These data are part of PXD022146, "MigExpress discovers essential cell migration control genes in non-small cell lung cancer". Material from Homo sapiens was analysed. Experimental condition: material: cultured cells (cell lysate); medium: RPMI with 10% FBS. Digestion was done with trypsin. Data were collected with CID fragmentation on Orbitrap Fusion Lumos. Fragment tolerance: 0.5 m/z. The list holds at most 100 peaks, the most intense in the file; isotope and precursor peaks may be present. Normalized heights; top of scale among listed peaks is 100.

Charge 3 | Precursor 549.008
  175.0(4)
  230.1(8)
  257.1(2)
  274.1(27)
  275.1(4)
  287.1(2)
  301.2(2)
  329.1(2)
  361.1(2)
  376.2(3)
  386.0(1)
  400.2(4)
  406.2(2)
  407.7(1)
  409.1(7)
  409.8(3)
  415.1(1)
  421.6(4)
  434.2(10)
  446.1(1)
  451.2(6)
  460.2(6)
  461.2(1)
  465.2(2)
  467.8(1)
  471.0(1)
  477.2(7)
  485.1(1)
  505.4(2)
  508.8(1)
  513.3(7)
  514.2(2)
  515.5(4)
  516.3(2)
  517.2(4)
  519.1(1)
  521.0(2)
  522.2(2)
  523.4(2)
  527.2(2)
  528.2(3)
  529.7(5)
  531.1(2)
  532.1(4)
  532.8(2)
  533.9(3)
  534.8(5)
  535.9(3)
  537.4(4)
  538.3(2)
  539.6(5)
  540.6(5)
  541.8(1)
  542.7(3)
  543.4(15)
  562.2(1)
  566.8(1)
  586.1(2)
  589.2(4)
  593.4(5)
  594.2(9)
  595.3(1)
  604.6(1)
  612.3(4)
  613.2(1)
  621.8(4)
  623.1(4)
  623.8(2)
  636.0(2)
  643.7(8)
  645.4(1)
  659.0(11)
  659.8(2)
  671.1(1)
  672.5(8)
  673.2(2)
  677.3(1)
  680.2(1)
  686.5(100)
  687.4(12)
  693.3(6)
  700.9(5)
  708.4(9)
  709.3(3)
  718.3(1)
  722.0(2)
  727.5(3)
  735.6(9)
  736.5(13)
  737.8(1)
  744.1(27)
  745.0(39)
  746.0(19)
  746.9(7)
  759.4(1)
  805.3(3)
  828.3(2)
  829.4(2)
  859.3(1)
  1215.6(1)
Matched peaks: y1 175.0; y2 274.1; y4 460.2; y7++ 517.2; y10++ 659.0; b1 329.1; b3 513.3; b4 612.3; b7++ 593.4; b8++ 621.8; b9++ 686.5; b10++ 735.6; b4-H2O 594.2; y4 M+1 461.2; b3 M+1 514.2; b4-H2O M+1 595.3; b4 M+1 613.2
Candidate sequences: {"(tmt)-VAIVSEK(tmt)GEVR": "99%"}
Matched intensity: 36%
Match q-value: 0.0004